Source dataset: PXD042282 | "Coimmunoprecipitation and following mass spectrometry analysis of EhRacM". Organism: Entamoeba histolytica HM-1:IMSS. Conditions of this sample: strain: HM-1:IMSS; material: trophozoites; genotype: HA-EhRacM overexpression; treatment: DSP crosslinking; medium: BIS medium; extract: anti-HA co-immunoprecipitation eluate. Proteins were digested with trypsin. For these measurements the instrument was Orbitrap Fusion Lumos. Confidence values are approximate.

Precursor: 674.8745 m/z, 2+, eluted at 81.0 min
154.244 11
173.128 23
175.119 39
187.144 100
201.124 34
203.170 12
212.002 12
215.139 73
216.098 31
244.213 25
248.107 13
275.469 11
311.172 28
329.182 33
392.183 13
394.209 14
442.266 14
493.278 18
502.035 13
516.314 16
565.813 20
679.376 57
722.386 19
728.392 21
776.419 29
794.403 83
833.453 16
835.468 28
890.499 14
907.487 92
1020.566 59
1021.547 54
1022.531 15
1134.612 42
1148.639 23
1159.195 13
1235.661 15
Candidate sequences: {"ISQLIDYLIDR": "near certain, 99%"}
Elemental formula: C61H101N15O19
Monoisotopic mass: 1347.7398 Da
Precursor error: -4.0 ppm
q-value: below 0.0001
Neutral mass: 1347.734 Da
Annotation:
m/z 173.128: a2
m/z 175.119: y1
m/z 201.124: b2
m/z 216.098: internal-SQ
m/z 311.172: b3-H2O
m/z 329.182: b3
m/z 392.183: internal-IDY
m/z 442.266: b4
m/z 516.314: y4
m/z 565.813: y9-H2O++
m/z 679.376: y5
m/z 794.403: y6
m/z 907.487: y7
m/z 1020.566: y8
m/z 1148.639: y9
m/z 1235.661: y10